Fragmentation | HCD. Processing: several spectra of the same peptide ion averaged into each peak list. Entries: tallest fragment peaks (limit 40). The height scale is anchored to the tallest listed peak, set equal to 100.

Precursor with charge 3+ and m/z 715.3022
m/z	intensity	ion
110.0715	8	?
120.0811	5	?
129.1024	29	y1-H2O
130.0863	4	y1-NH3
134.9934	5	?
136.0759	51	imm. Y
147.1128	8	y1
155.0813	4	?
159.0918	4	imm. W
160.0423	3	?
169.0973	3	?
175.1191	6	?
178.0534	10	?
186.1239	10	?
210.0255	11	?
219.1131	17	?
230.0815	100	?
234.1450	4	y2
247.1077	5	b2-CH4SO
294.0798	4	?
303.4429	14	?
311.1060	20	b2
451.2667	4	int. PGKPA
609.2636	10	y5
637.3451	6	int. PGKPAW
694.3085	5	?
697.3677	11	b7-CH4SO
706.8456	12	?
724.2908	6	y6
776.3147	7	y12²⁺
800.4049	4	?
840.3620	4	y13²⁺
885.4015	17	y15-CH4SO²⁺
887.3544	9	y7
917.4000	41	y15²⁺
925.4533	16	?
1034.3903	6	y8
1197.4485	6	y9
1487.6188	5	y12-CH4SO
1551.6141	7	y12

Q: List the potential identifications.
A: YM[+15.9949]PGKPAWYM[+15.9949]YDSC[+57.0215]QSK
Confidence: 0.99

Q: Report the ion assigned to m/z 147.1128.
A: The peak at m/z 147.1128 is the ion y1, which here means the last residue (K), charge 1+.

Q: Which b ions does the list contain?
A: b2.

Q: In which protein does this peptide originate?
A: Putative acyl-CoA thioester hydrolase YbhC (ybhC, P46130), residues 172 to 188.